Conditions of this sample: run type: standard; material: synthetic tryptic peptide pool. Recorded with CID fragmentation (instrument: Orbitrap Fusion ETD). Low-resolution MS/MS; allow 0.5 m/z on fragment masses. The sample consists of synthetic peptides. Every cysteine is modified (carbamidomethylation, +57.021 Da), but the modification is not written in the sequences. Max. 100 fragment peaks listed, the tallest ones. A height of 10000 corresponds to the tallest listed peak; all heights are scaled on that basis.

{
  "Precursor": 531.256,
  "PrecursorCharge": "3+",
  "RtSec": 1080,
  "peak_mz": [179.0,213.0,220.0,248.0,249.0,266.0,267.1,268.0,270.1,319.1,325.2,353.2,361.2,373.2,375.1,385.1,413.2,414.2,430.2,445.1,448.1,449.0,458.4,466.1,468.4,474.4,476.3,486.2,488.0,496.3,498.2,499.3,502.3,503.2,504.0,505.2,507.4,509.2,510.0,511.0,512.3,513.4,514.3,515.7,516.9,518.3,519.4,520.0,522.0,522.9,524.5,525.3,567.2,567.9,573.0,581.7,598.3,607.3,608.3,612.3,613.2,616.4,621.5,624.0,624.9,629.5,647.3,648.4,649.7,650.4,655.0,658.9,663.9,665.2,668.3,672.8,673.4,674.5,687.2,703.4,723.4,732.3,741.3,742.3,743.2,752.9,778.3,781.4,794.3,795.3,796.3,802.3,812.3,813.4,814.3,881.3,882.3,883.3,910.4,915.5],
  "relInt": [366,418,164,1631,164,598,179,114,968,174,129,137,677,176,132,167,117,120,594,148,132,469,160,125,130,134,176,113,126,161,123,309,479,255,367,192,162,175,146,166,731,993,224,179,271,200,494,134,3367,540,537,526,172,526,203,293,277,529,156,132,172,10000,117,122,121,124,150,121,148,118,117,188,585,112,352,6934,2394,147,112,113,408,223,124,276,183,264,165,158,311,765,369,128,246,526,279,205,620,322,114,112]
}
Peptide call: SCLPSHELTHPGEK
Match confidence: very strong
Modifications: only the fixed ones
Monoisotopic mass: 1590.7460 Da
Explained intensity: 46%
Measured neutral mass: 1590.746 Da
Cleavage: one end was not made by the enzyme
Order not shown by the fragments: S5-L8, P11-E13
Matched peaks:
430.2	y4
668.3	y6
567.9	y10 2+
616.4	y11 2+
672.8	y12 2+
752.9	y13 2+
248.0	b2
361.2	b3
513.4	b9 2+
581.7	b10 2+
723.4	b13 2+